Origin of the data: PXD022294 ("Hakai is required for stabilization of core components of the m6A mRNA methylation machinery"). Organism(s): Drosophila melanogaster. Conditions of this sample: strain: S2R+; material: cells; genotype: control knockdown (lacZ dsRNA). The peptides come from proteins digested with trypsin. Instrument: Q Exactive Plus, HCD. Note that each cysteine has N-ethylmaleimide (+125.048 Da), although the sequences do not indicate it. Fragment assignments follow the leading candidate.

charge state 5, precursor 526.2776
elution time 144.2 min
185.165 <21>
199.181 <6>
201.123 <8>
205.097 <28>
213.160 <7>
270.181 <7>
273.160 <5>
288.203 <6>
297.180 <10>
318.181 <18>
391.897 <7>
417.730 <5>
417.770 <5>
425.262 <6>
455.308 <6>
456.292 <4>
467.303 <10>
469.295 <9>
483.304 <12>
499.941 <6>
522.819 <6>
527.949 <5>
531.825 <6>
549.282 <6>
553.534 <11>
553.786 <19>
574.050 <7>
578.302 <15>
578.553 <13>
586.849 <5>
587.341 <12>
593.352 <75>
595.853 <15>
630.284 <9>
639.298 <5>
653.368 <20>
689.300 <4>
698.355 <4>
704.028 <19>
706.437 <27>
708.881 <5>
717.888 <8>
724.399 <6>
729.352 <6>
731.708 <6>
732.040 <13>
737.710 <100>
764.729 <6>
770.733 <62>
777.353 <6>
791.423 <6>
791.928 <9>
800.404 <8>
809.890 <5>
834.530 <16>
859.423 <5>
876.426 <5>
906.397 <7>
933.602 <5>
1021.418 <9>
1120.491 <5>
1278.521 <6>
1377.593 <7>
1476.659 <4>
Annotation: internal LV-CO = 185.165, internal VT = 201.123, b_2 = 205.097, internal LV = 213.160, internal GLV = 270.181, y_2 = 288.203, y_5 2+ = 297.180, b_3 = 318.181, y_7 2+ = 417.770, y_3 = 425.262, y_8 2+ = 467.303, y_9-H2O 2+ = 522.819, y_13 3+ = 527.949, y_9 2+ = 531.825, y_10-H2O 2+ = 586.849, y_10-NH3 2+ = 587.341, y_5 = 593.352, y_10 2+ = 595.853, y_11 2+ = 653.368, y_17 3+ = 704.028, y_6 = 706.437, y_12-H2O 2+ = 708.881, y_12 2+ = 717.888, y_18 3+ = 737.710, y_19 3+ = 770.733, y_13 2+ = 791.423, y_13 2+ M+1 = 791.928, y_7 = 834.530, y_8 = 933.602
What it could be:
* FGLVTNREEFEDQEVKLPAHLR - 99%
Formula: C117H183N33O36
Intensity explained: 67%
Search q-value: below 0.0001
Protein's organism: Drosophila melanogaster
Precursor neutral mass: 2626.352 Da
Order not shown by the fragments: F1-G2, N6-E9, P18-A19, L21-R22